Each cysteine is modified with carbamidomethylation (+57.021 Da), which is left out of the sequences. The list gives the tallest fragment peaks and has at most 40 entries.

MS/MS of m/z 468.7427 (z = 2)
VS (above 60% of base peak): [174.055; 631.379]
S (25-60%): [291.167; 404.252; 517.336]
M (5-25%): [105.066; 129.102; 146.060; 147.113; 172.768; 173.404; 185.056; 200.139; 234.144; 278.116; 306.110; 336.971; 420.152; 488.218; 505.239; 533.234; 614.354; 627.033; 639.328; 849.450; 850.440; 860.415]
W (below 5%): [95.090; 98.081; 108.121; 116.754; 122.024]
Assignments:
147.113	y1
234.144	y2
291.167	y3
404.252	y4
517.336	y5
631.379	y6
849.450	y7
306.110	b2
420.152	b3
533.234	b4
129.102	y1-18
614.354	y6-17
278.116	a2
505.239	a4
Peptide: SW[+31.9898]NILGSK (very likely)
Modified residues: dioxidation on W2 | Calculated mass: 935.4712 Da | Mass error: -0.4 ppm | Explained intensity: 68% | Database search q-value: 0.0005 | Protein's organism: Ferrimicrobium acidiphilum | Measured neutral mass: 935.471 Da | Order taken from the database: none

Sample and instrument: The biological material was derived from Ferrimicrobium acidiphilum DSM 19497. The peptides come from proteins digested with trypsin. For these measurements the instrument was Orbitrap Fusion and fragmentation was done by HCD.